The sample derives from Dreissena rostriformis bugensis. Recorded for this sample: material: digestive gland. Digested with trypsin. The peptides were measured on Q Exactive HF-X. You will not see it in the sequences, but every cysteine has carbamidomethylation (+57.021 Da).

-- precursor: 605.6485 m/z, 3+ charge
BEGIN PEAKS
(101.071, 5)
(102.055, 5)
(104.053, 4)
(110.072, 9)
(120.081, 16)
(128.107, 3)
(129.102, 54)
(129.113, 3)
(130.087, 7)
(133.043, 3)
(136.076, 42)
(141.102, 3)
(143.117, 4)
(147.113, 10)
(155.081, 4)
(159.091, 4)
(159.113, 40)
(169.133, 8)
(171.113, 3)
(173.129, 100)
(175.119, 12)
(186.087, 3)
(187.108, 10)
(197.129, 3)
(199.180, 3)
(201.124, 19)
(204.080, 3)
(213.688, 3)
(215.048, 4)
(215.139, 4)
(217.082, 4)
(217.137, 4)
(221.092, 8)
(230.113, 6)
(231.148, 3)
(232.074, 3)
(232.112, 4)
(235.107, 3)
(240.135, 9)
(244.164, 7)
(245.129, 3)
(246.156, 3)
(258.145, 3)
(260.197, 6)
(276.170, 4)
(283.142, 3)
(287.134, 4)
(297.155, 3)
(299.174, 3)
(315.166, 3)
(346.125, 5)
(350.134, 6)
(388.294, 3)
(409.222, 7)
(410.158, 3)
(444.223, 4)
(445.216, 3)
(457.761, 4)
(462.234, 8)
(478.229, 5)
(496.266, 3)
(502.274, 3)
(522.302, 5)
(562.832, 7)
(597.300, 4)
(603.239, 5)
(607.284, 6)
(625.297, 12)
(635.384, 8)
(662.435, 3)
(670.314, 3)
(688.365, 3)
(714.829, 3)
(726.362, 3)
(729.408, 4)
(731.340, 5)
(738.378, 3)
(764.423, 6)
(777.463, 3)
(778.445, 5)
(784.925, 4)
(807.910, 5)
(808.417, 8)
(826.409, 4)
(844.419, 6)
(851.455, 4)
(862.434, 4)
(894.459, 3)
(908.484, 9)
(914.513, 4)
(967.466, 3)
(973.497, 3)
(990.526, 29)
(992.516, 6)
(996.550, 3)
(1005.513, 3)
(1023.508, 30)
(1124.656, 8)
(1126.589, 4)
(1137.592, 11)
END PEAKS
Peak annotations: 147.113 [y1 +K], 260.197 [y2 +L], 388.294 [y3 +K], 778.445 [y6 +ENF], 990.526 [y8 +PD], 1137.592 [y9 +F], 807.910 [y13^2+], 201.124 [b2 +SI], 129.102 [y1-18], 130.087 [y1-17], 973.497 [y8-17], 826.409 [b14-17^2+], 173.129 [a2], 297.155 [internal GEK-18], 315.166 [internal GEK], 350.134 [internal YGE], 462.234 [internal GEKF], 478.229 [internal YGEK], 603.239 [internal PDENF], 731.340 [internal PDENFK], 102.055 [imm. E], 120.081 [imm. F], 136.076 [imm. Y], 808.417 [y13^2+ isotope]
Proposed sequence: SIYGEKFPDENFKLK 0.98
Mods: none | Molecular formula: C85H127N19O25 | Error: -0.8 ppm | Share of listed intensity explained: 47% | Bond coverage: 7 of 14 | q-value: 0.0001 | Protein match: Peptidyl-prolyl cis-trans isomerase (DPMN_109591, A0A9D4QN57) | Neutral mass: 1813.924 Da | Residues the ladder does not order: S1-I2, Y3-K6, P8-D9, E10-F12